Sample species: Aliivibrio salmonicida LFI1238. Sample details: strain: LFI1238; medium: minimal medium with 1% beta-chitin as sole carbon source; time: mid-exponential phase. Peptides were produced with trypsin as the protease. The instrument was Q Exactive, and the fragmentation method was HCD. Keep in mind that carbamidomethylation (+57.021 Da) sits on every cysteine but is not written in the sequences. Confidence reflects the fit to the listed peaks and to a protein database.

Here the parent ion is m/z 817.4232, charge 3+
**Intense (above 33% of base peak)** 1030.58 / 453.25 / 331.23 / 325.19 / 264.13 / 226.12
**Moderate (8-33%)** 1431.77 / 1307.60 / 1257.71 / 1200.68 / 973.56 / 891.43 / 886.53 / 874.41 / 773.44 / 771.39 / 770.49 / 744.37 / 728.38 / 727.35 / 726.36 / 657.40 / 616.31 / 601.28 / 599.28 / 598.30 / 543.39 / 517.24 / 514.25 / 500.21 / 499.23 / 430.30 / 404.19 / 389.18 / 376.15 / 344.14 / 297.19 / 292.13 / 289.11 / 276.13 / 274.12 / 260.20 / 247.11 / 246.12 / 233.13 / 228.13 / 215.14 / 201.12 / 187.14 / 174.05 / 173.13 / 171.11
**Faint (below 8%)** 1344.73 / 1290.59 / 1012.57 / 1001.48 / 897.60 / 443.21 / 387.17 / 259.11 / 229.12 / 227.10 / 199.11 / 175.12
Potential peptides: {"QYPQVQFQSSGGIGSLDDIVALK": "99%"}
Modifications: none | Molecular formula: C109H172N28O36 | Calculated mass: 2449.2489 Da | Mass error: -0.5 ppm | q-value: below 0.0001 | Organism: Aliivibrio salmonicida | Stretches of unproven order: Q1-Y2, L22-K23
Ion assignments: y2 +LK = 260.20 | y3 +A = 331.23 | y4 +V = 430.30 | y5 +I = 543.39 | y7 +DD = 773.44 | y8 +L = 886.53 | y9 +S = 973.56 | y10 +G = 1030.58 | y12 +GI = 1200.68 | y13 +G = 1257.71 | y14 +S = 1344.73 | y15 +S = 1431.77 | b2 +QY = 292.13 | b3 +P = 389.18 | b4 +Q = 517.24 | b5 +V = 616.31 | b6 +Q = 744.37 | b7 +F = 891.43 | b12 = 1307.60 | y10-H2O = 1012.57 | b2-H2O = 274.12 | b4-H2O = 499.23 | b4-NH3 = 500.21 | b5-H2O = 598.30 | b5-NH3 = 599.28 | b6-H2O = 726.36 | b6-NH3 = 727.35 | b7-NH3 = 874.41 | b8-H2O = 1001.48 | b12-NH3 = 1290.59 | a2 = 264.13 | internal GI = 171.11 | internal SL-CO = 173.13 | internal SL = 201.12 | internal PQ = 226.12 | internal QV = 228.13 | internal LD = 229.12 | internal QF = 276.13 | internal SSGG = 289.11 | internal PQV = 325.19 | internal LDD = 344.14 | internal QFQ = 404.19 | internal DDIV = 443.21 | internal PQVQ = 453.25 | internal PQVQFQ = 728.38